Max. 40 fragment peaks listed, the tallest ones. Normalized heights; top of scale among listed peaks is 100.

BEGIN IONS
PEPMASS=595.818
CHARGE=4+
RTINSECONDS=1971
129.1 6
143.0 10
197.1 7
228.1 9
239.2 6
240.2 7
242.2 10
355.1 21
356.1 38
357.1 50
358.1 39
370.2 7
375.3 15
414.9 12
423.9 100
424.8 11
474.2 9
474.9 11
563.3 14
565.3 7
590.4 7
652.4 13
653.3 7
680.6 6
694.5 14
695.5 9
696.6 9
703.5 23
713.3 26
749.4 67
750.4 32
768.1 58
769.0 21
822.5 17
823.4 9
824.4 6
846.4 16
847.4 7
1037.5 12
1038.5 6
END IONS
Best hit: AAVQKPVQPKQDDEPPSSAFIK
Probability correct: 0.99
Mods: none; Formula: C106H170N28O34; Theoretical neutral mass: 2379.2434 Da; Explained intensity: 57%; Backbone bonds with an ion: 10 of 21; Species: Mus musculus; Measured neutral mass: 2379.243 Da; Peptide ends: one end was not made by the enzyme; Order not shown by the fragments: K5-V7, P9-D13, S18-K22
Peak annotations:
| m/z | ion |
|---|---|
| 565.3 | y5 |
| 652.4 | y6 |
| 749.4 | y7 |
| 375.3 | y7(2+) |
| 846.4 | y8 |
| 423.9 | y8(2+) |
| 563.3 | y15(3+) |
| 143.0 | b2 |
| 242.2 | b3 |
| 370.2 | b4 |
| 694.5 | b7 |
| 822.5 | b8 |
| 703.5 | b13(2+) |
| 768.1 | b14(2+) |
| 129.1 | y1-H2O |
| 653.3 | y6+i |
| 750.4 | y7+i |
| 823.4 | b8+i |
| 847.4 | y8+i |

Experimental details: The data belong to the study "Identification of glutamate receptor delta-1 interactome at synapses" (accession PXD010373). Organism(s): Mus musculus. Sample details: strain: Swiss; material: brain synaptic membrane fraction; time: postnatal day 15; extract: immunoprecipitation, on-bead tryptic digest. The digest was prepared with trypsin. The instrument was Orbitrap Fusion Lumos, and the fragmentation method was HCD. Low-resolution MS/MS; allow 0.5 m/z on fragment masses.